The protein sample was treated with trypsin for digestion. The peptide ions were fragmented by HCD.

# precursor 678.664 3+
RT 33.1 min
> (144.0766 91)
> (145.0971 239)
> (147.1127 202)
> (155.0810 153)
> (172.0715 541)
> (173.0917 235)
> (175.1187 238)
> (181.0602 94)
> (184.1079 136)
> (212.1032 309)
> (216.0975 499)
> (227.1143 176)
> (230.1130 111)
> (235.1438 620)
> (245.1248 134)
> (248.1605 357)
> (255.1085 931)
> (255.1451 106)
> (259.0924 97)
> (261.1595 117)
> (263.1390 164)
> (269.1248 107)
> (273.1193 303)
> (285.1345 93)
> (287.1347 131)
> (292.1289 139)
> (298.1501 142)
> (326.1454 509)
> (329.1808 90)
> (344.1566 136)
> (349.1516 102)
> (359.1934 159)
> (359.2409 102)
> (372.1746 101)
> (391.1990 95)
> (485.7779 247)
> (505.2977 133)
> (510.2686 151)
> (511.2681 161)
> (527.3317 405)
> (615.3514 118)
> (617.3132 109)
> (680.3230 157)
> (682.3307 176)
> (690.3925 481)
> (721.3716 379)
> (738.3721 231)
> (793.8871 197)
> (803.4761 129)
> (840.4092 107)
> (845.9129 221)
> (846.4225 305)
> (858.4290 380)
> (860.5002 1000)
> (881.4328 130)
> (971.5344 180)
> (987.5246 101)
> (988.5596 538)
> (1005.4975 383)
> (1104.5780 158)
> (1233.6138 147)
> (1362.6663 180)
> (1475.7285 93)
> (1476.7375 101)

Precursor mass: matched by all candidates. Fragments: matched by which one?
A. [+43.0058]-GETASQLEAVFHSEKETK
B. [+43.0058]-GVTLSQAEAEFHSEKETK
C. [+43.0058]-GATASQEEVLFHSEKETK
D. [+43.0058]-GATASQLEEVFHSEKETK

Option D: [+43.0058]-GATASQLEEVFHSEKETK. Matched b and y ions stand at 7 for A, 6 for B, 13 for C and 17 for D.

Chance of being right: 0.99
Ion assignments: {"y1 +K": 147.1127, "y2 +T": 248.1605, "y4 +KE": 505.2977, "y6 +SE": 721.3716, "y7 +H": 858.4290, "y8 +F": 1005.4975, "y9 +V": 1104.5780, "y10 +E": 1233.6138, "y10 2+": 617.3132, "y11 +E": 1362.6663, "y12 +L": 1475.7285, "y12 2+": 738.3721, "y14 2+ +SQ": 845.9129, "y15 2+ +A": 881.4328, "b2 +[+43.0058]-GA": 172.0715, "b3 +T": 273.1193, "b4 +A": 344.1566, "y3-H2O": 359.1934, "y13-NH3 2+": 793.8871, "b3-H2O": 255.1085, "b4-H2O": 326.1454, "a2": 144.0766, "a3": 245.1248, "internal-AT-CO": 145.0971, "internal-AT-H2O": 155.0810, "internal-AT": 173.0917, "internal-SQ": 216.0975, "internal-EE": 259.0924, "internal-ASQ-H2O": 269.1248, "internal-FH": 285.1345, "internal-ASQ": 287.1347, "internal-SQL": 329.1808, "internal-LEE": 372.1746, "y12 M+1": 1476.7375}